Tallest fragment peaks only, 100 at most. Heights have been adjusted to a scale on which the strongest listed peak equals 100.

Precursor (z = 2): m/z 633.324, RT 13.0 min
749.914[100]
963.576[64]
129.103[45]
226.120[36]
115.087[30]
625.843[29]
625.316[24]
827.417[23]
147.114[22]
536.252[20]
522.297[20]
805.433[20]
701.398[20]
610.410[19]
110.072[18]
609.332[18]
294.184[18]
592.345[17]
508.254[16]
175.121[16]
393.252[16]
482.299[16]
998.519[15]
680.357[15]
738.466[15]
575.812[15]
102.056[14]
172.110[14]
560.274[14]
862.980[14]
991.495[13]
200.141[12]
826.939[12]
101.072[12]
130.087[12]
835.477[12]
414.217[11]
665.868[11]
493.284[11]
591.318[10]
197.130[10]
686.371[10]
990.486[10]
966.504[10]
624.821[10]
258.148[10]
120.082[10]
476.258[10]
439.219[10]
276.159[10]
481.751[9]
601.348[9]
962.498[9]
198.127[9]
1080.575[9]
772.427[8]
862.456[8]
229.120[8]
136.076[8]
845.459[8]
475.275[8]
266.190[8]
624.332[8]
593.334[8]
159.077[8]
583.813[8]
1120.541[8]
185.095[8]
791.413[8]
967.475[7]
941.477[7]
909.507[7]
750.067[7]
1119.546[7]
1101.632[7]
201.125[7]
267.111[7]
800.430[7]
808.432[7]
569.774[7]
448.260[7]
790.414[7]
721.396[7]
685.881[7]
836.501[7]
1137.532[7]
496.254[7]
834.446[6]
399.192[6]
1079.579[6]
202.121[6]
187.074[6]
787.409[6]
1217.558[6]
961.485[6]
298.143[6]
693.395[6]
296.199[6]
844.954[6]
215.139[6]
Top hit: DALSRHFYEK (prob. 99%)
Modifications: none
Formula: C57H84N16O17
Calculated mass: 1264.6200 Da
Cleavages seen: 7 of 9
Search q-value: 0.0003
Protein: Ribonuclease J (rnj, A0A8S0W4M4)
Location: 530-539
Neutral mass: 1264.633 Da
Peak labels: 147.114 [y1]; 276.159 [y2]; 439.219 [y3]; 966.504 [y7]; 1079.579 [y8]; 575.812 [y9++]; 187.074 [b2]; 680.357 [b6]; 827.417 [b7]; 414.217 [b7++]; 990.486 [b8]; 1119.546 [b9]; 560.274 [b9++]; 129.103 [y1-H2O]; 130.087 [y1-NH3]; 258.148 [y2-H2O]; 159.077 [a2]; 962.498 [a8]; 102.056 [Imm-E]; 110.072 [Imm-H]; 120.082 [Imm-F]; 136.076 [Imm-Y]; 991.495 [b8 M+1]; 1120.541 [b9 M+1]
Probable co-eluting peptide: QAPPVVESPQPAETHPQGAPPLRK [z=4] - 493.284 [b5]; 610.410 [y5]; 721.396 [b7]; 808.432 [b8]

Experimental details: Species of origin: Acididesulfobacillus acetoxydans. The sample: strain: DSM 29876; material: cells; medium: anoxic basal medium with glycerol and yeast extract; time: mid-exponential phase; treatment: sulfate as electron acceptor (20 mM sulfate). The sample was digested using trypsin. Instrument: Orbitrap Exploris 480; fragmentation: HCD.